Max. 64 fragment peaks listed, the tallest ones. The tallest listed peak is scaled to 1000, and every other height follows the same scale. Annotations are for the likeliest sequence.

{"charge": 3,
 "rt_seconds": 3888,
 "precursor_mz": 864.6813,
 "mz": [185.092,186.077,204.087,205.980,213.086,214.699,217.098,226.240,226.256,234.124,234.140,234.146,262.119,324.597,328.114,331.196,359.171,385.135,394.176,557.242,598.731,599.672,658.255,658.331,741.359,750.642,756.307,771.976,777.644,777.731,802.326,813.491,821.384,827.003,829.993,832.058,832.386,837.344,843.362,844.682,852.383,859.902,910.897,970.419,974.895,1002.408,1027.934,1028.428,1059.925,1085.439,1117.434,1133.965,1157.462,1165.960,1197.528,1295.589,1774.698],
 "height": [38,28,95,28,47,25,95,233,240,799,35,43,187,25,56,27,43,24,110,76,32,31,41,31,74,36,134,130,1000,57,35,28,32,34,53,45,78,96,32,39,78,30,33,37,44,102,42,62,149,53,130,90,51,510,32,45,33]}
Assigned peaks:
m/z 234.146: y_2+ +SK
m/z 394.176: y_3+ +C[Carbamidomethyl]
m/z 557.242: y_4+ +Y
m/z 741.359: y_6+ +AL
m/z 837.344: y_14++
m/z 1002.408: y_17++ +GC[Carbamidomethyl]I
m/z 1059.925: y_18++ +N[Deamidated]
m/z 1117.434: y_19++ +D
m/z 1165.960: y_20++ +P
m/z 777.644: y_20+++
m/z 262.119: b_2+ +NF
m/z 359.171: b_3+ +P
m/z 1085.439: y_19-CH4SO++
m/z 1133.965: y_20-CH4SO++
m/z 1157.462: y_20-NH3++
m/z 234.124: a_2+
m/z 185.092: int. PD-CO
m/z 213.086: int. PD
m/z 328.114: int. PDN[Deamidated]
m/z 385.135: int. PDN[Deamidated]G
m/z 658.255: int. PDN[Deamidated]GC[Carbamidomethyl]I
Hits:
1. NFPDN[Deamidated]GC[Carbamidomethyl]IAC[Carbamidomethyl]M[Oxidation]SHNTDALYC[Carbamidomethyl]SK, 90%
Mods: deamidation on N5, carbamidomethylation on C7, carbamidomethylation on C10, oxidation on M11 and carbamidomethylation on C20
Calculated mass: 2591.0185 Da
Share of listed intensity explained: 64%
Order taken from the database: N1-F2, G6-I8, A9-D16, A17-L18, S21-K22

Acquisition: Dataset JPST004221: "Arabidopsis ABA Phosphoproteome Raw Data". Sample origin: Arabidopsis thaliana. The sample: strain: Col-0; genotype: wild type; material: shoot; treatment: abscisic acid (ABA); dose: 50 µM; time: 90 min; extract: phosphopeptide enrichment (HAMMOC). Protease for the digest: trypsin. Which instrument and fragmentation? Q Exactive and HCD.